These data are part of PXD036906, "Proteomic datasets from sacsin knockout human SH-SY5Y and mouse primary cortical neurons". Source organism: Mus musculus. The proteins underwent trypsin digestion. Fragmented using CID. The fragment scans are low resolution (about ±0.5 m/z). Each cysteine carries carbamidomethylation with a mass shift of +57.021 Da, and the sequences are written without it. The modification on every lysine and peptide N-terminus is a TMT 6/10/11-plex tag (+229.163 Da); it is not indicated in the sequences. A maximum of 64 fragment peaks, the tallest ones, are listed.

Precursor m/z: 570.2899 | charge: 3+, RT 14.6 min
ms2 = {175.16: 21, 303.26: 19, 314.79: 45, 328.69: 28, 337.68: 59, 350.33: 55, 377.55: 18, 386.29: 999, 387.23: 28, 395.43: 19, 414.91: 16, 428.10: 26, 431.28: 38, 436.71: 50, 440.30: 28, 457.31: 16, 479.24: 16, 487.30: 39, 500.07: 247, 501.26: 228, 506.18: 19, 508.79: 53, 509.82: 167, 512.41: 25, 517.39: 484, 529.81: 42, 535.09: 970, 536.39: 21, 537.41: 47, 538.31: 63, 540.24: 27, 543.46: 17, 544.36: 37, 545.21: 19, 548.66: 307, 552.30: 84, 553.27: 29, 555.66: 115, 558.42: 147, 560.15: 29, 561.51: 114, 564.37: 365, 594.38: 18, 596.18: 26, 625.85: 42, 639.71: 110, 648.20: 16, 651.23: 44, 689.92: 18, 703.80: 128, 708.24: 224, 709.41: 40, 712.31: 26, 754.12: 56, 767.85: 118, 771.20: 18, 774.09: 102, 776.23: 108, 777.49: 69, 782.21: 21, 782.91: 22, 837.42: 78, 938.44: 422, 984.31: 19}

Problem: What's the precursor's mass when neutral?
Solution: Take the m/z, subtract 1.00728, multiply what remains by 3, and you get 1707.848 Da.

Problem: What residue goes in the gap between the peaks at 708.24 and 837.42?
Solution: A gap of 129.18 fits glutamate (E), residue mass 129.04.

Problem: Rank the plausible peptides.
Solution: RAQADTEGGYQQR
Conf.: 99%

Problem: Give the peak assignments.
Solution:
175.16,y1
431.28,y3
651.23,y5
708.24,y6
837.42,y7
938.44,y8
386.29,b1
328.69,b4^2
436.71,b6^2
529.81,b8^2
558.42,b9^2
639.71,b10^2
703.80,b11^2
767.85,b12^2
440.30,b2-NH3
564.37,parent-H2O^3
387.23,b1 M+1
709.41,y6 M+1

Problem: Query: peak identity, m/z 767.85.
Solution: The ion b12^2 gives the peak at m/z 767.85; it corresponds to the first 12 residues (RAQADTEGGYQQ), charge 2+.

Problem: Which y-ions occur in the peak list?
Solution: y1, y3, y5, y6, y7 and y8.

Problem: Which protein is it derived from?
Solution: Neurensin-1 (Nrsn1, P97799), residues 12 to 24.

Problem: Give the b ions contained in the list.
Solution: b1, b4, b6, b8, b9, b10, b11 and b12.